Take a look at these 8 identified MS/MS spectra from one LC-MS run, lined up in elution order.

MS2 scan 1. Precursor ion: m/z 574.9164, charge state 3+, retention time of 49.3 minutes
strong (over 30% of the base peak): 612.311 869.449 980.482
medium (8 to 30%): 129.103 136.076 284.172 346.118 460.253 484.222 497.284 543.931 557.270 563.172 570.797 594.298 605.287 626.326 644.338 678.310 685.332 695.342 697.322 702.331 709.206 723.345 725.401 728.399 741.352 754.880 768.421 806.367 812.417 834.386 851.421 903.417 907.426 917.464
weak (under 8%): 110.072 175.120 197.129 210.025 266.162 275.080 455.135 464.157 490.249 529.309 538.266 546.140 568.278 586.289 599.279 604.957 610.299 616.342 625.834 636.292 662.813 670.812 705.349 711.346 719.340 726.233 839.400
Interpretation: C[Carbamidomethyl]NAC[Carbamidomethyl]GYQGSLDNVHK
Estimated probability: 99%
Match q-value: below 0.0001
Source protein: Eukaryotic translation initiation factor 5,putative (BN1205_104450, B9QJT4)
Organism: Toxoplasma gondii
Peak identities: immonium H 110.072; y(1)-18 129.103; immonium Y 136.076; y(2)-18 266.162; b(2) 275.080; y(2) 284.172; b(3) 346.118; y(9)-18(2+) 490.249; y(4) 497.284; b(5)-17 546.140; b(5) 563.172; y(5)-18 594.298; y(5) 612.311; b(6)-17 709.206; y(6) 725.401; b(6) 726.233; y(8) 869.449; y(9)-17 980.482

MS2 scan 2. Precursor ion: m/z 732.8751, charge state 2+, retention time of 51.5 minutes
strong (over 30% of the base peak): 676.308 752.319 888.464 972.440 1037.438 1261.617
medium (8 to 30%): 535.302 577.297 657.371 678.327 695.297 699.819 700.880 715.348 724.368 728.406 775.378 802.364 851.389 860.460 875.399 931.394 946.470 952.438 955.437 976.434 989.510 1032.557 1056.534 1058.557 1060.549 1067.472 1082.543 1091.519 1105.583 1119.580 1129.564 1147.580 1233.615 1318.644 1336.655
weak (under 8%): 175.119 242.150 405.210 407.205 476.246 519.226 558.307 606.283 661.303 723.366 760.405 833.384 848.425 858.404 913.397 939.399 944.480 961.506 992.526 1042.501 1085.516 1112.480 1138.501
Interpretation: SYRPGDVITASNGK
Estimated probability: 99%
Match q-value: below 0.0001
Peak identities: y(4) 405.210; b(3) 407.205; y(5) 476.246; y(6) 577.297; b(6) 676.308; prec-17(2+) 724.368; b(7) 775.378; b(8) 888.464; y(10)-17 944.480; y(10) 961.506; b(9) 989.510; a(10) 1032.557; y(11) 1058.557; b(10) 1060.549; a(11) 1119.580; b(11)-18 1129.564; b(11) 1147.580; b(12) 1261.617; b(13) 1318.644
Looks chimeric with: VGGEKDTDEEADTVGC[Carbamidomethyl]C[Carbamidomethyl]SLR (3+), giving y(1) 175.119; y(5) 695.297; y(6) 752.319; b(8) 802.364; y(7) 851.389; y(8) 952.438; y(9) 1067.472; y(10) 1138.501

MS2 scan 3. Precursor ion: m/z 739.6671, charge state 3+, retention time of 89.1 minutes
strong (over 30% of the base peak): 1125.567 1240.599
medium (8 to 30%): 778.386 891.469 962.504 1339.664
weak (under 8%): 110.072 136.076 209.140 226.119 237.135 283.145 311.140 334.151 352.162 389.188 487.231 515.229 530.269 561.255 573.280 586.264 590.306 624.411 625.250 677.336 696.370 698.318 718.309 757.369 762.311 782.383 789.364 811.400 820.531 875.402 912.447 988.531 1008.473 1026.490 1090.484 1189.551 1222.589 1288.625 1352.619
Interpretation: YFVDDPQYVNTLHDSM[Oxidation]EK
Estimated probability: 90%
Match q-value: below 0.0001
Peak identities: immonium H 110.072; immonium Y 136.076; a(2) 283.145; b(2) 311.140; y(5)-64 561.255; y(5) 625.250; y(13)-64(2+) 757.369; y(6) 762.311; y(13)(2+) 789.364; y(7)-64 811.400; y(7) 875.402; y(8)-64 912.447; y(9)-64 1026.490; y(9) 1090.484; y(10) 1189.551; y(11)-64 1288.625; y(11) 1352.619

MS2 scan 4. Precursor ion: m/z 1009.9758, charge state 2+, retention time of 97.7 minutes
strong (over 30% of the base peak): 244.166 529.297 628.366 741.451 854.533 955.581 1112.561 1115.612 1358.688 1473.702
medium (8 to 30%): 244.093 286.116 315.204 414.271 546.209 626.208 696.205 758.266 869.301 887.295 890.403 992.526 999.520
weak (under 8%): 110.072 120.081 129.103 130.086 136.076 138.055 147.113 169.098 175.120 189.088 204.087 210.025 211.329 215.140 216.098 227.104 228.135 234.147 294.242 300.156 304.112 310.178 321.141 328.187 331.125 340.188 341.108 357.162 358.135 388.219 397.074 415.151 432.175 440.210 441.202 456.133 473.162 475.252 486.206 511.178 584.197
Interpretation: TSDQNDNEC[Carbamidomethyl]TIIVDVAPK
Estimated probability: 99%
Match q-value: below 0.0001
Source protein: SAG-related sequence SRS47C (TGRH88_038780, A0A7J6JXN1)
Organism: Toxoplasma gondii
Peak identities: y(1)-18 129.103; y(1)-17 130.086; y(1) 147.113; int(AP) 169.098; b(2) 189.088; int(TI) 215.140; int(DQ-28) 216.098; int(DQ) 244.093; y(2) 244.166; b(3) 304.112; y(3) 315.204; int(IVD) 328.187; int(SDQ) 331.125; int(DQN) 358.135; y(4) 414.271; b(4)-17 415.151; b(4) 432.175; int(DQND) 473.162; y(5) 529.297; b(5) 546.209; y(6) 628.366; y(7) 741.451; b(7)-17 758.266; y(8) 854.533; b(8)-17 887.295; y(9) 955.581; y(10) 1115.612; y(12) 1358.688; y(13) 1473.702

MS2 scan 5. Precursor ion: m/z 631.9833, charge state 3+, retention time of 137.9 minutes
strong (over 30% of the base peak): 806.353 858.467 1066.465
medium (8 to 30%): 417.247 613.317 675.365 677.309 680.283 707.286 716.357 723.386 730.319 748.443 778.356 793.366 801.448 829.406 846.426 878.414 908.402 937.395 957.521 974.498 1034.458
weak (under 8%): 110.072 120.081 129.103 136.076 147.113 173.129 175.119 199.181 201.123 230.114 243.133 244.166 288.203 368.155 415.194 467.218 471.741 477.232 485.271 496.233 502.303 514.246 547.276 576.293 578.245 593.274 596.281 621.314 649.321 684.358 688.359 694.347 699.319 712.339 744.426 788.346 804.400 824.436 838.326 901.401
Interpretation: VPESTYEMVGGLEQQVK
Estimated probability: 99%
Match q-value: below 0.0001
Source protein: 26S protease regulatory subunit 8, putative (BN1205_073480, B9PKJ6)
Organism: Toxoplasma gondii
Peak identities: y(1)-18 129.103; immonium Y 136.076; y(1) 147.113; y(4)-17 485.271; b(5)-18 496.233; y(4) 502.303; b(5) 514.246; int(PESTY) 578.245; a(6) 649.321; b(6) 677.309; int(PESTYE) 707.286; y(6) 744.426; a(7) 778.356; b(7)-18 788.346; y(7) 801.448; b(7) 806.353; y(8) 858.467; b(8) 937.395; y(9) 957.521

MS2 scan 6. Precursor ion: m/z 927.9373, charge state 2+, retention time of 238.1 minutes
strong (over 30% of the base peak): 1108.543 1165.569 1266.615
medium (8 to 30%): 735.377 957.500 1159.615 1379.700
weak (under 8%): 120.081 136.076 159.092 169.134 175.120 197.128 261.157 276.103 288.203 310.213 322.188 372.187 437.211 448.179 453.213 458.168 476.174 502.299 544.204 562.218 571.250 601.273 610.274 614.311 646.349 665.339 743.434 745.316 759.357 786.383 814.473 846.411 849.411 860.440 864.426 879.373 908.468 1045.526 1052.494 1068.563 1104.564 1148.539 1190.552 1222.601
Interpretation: DSSWITGPFEC[Carbamidomethyl]SILSR
Estimated probability: 90%
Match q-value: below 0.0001
Source protein: EGF family domain-containing protein (BN1205_013540, A0A125YRE7)
Organism: Toxoplasma gondii
Peak identities: immonium F 120.081; immonium W 159.092; y(1) 175.120; b(4)-18 458.168; b(4) 476.174; b(5)-18 571.250; y(6) 735.377; y(7)-18 846.411; y(7) 864.426; y(9) 1108.543; y(10)-17 1148.539; y(10) 1165.569; y(11) 1266.615; y(12) 1379.700

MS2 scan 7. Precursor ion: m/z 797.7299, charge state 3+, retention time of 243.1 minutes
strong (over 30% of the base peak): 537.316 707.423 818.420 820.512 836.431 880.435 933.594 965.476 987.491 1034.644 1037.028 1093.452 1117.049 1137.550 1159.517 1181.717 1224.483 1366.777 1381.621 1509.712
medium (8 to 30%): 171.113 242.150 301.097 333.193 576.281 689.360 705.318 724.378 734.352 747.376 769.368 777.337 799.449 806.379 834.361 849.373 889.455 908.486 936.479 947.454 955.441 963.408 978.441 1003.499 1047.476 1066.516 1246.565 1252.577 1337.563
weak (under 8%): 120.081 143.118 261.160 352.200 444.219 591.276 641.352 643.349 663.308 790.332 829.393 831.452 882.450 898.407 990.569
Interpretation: GTC[Carbamidomethyl]VTLHLKEDATEFLNEWK
Estimated probability: 99%
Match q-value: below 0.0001
Source protein: Heat shock protein 90, putative (BN1205_104350, B9QJS4)
Organism: Toxoplasma gondii
Peak identities: immonium F 120.081; b(3)-18 301.097; y(2) 333.193; int(TLH) 352.200; y(3)-18 444.219; y(4) 576.281; y(5) 689.360; b(7) 769.368; y(6)-18 818.420; y(6) 836.431; y(14)(2+) 880.435; b(8) 882.450; y(7)-18 947.454; y(7) 965.476; y(16)(2+) 987.491; y(17)(2+) 1037.028; y(8) 1066.516; y(18)(2+) 1117.049; y(9) 1137.550; y(10) 1252.577; y(11) 1381.621; y(12) 1509.712

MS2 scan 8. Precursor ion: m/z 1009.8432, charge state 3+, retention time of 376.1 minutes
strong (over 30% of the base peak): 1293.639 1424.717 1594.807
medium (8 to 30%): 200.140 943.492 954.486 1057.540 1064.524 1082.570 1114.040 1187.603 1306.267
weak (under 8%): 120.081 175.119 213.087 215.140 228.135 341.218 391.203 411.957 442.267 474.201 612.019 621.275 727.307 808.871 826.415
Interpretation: NILTPDFNFEELGIGGLDKEFNEIFR
Estimated probability: 90%
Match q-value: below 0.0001
Source protein: Vesicle-fusing ATPase (BN1205_009910, B9PVD8)
Organism: Toxoplasma gondii
Peak identities: immonium F 120.081; y(1) 175.119; a(2) 200.140; int(PD) 213.087; int(LT) 215.140; b(2) 228.135; b(3) 341.218; b(4) 442.267; int(PDFN) 474.201; y(7) 954.486; y(8) 1082.570; y(19)(2+) 1114.040; y(20)(2+) 1187.603; y(22)(2+) 1293.639; y(12) 1424.717; y(14) 1594.807

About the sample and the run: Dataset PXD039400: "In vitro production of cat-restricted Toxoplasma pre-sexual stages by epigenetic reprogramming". Species in the dataset: Homo sapiens and Toxoplasma gondii RH. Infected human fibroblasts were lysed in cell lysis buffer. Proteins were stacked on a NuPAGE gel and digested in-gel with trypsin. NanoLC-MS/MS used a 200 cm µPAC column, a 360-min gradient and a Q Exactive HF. The sample: strain: RH AP2XII-1 mAID / AP2XI-2 mAID; material: infected human foreskin fibroblast cells; genotype: AP2XII-1 and AP2XI-2 conditional double knockdown (auxin-inducible degron); treatment: indole-3-acetic acid (AP2 depletion); time: 48 h; medium: DMEM with 10% fetal bovine serum. The peptides result from digestion with trypsin. Acquisition instrument: Q Exactive HF.